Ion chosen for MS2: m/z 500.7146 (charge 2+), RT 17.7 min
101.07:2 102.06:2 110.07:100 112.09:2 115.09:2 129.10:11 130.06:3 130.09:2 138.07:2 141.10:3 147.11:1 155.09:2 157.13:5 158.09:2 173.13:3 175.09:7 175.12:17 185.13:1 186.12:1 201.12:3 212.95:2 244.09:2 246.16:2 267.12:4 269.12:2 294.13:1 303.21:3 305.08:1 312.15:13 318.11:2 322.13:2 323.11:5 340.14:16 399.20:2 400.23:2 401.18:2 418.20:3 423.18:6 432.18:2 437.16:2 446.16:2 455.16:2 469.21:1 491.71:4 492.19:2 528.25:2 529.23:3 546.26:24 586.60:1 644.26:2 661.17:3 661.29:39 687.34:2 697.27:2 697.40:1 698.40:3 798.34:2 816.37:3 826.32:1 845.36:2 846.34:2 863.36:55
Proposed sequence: HW(ox)DQNER - probable
PTMs: oxidation on W2; Formula: C41H57N15O15; Matched intensity: 78%; Organism: Mus musculus; Observed mass: 999.415 Da
Assignments:
101.07	imm Q
102.06	imm E
110.07	imm H
112.09	imm R-NH3
158.09	y1-NH3
175.12	y1
244.09	internal-DQ
312.15	a2
318.11	internal-W(ox)D
322.13	b2-H2O
340.14	b2
401.18	y3-NH3
418.20	y3
423.18	y6-H2O 2+
432.18	y6 2+
437.16	b3-H2O
446.16	internal-W(ox)DQ
455.16	b3
491.71	parent-H2O 2+
528.25	y4-H2O
529.23	y4-NH3
546.26	y4
644.26	y5-NH3
661.29	y5
697.27	b5
826.32	b6
846.34	y6-NH3
863.36	y6

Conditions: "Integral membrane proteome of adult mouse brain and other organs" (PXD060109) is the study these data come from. Biological source: Mus musculus. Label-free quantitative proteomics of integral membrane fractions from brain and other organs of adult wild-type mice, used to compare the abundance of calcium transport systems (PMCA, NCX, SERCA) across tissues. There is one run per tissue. Experimental condition: genotype: wild type; material: intestine; extract: integral membrane fraction (carbonate-extracted); time: adult. Digestion was done with trypsin.